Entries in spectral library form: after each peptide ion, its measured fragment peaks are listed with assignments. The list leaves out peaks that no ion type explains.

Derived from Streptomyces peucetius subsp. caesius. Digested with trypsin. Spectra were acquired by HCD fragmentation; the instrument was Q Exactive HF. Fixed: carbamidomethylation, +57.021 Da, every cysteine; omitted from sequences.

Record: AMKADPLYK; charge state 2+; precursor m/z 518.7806
84.081 43 immonium K-NH3
86.097 16 immonium L/I
101.108 3 immonium K
104.054 6 immonium M
129.103 100 y1-H2O
130.087 17 y1-NH3
136.076 23 immonium Y
147.113 25 y1
175.090 32 a2
203.085 5 b2
284.124 4 ADP internal
292.166 5 y2-H2O
310.176 35 y2
315.167 12 KAD internal
374.208 8 PLY internal
384.207 3 b4-H2O
397.209 8 ADPL internal
402.218 7 b4
409.228 9 y7-NH3^2
417.741 13 y7^2
423.263 4 y3
483.259 3 y8^2
502.302 3 y4-H2O
614.294 4 b6
635.340 5 y5
688.367 6 y6-H2O
706.377 19 y6
727.380 5 b7
834.470 16 y7
Estimated probability: 99%